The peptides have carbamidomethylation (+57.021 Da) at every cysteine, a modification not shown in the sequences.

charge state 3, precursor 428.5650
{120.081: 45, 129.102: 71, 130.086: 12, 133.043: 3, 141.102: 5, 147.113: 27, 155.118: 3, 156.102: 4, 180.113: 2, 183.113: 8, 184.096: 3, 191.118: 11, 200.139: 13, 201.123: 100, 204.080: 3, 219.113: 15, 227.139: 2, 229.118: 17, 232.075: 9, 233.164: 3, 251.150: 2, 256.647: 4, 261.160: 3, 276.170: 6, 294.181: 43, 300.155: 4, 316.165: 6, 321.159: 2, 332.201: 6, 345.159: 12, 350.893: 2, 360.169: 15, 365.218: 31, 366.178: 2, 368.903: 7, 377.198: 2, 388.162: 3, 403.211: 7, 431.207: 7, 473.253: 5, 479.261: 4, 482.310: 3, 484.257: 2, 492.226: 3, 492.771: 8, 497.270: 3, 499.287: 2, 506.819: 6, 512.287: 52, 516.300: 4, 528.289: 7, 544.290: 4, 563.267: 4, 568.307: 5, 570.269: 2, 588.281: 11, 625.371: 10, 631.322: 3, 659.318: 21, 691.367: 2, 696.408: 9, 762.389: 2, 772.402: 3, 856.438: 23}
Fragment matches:
120.08 → imm(F)
129.10 → y1-H2O
130.09 → y1-NH3
133.04 → imm(C(cam))
147.11 → y1
183.11 → y3^2
191.12 → internal FA-CO
200.14 → internal AK
201.12 → a2
204.08 → internal CA-CO
219.11 → internal FA
229.12 → b2
232.08 → internal CA
233.16 → internal LF-CO
256.65 → y4^2
261.16 → internal LF
276.17 → y2-H2O
294.18 → y2
300.16 → b3
321.16 → b6-H2O^2
345.16 → internal CAL
360.17 → internal AKC
365.22 → y3
366.18 → internal FAF
431.21 → internal AKCA
473.25 → internal LAKC
479.26 → internal LFAF
484.26 → y8-NH3^2
492.23 → internal CALF
492.77 → y8^2
512.29 → y4
528.29 → y9^2
570.27 → b5-H2O
588.28 → b5
625.37 → y5
631.32 → a6
659.32 → b6
696.41 → y6
772.40 → b7
856.44 → y7
Proposed sequence: DLAKCALFAFK (prob. 99%)
Chemical formula: C60H94N14O15S
Theoretical neutral mass: 1282.6744 Da
Bonds covered: 9 of 10
Observed mass: 1282.673 Da
Order not shown by the fragments: D1-L2

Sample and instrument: Experimental condition: run type: standard. Fragment ions were generated by HCD. Sample: chemically synthesised peptides.